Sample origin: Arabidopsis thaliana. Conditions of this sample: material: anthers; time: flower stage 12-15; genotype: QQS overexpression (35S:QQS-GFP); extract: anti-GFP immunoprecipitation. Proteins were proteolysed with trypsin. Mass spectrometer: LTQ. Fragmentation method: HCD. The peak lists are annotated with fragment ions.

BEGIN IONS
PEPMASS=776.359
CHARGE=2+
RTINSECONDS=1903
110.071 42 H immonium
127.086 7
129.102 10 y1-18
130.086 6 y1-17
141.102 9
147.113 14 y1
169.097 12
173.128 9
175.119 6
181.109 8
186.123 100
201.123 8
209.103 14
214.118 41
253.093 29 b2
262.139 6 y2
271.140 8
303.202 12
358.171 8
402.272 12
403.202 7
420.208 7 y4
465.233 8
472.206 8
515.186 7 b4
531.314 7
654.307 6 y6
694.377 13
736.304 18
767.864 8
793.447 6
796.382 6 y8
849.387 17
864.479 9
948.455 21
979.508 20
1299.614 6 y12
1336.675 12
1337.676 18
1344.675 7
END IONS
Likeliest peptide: HDFDLQAASFSADK
Confidence: confident, 99%
Modified residues: none; Theoretical neutral mass: 1550.7001 Da; Residues whose order the peaks leave open: H1-D2, F3-D4, L5-Q6, S9-F10, S11-A12
Looks chimeric with: NVGSNVDAVYEVGVK, charge 2, m/z 775.40; its peaks: b2 214.118, b3 271.140, y3 303.202, b4 358.171, y4 402.272, y5 531.314, y6 694.377, y7 793.447, y8 864.479, y9 979.508, y13 1336.675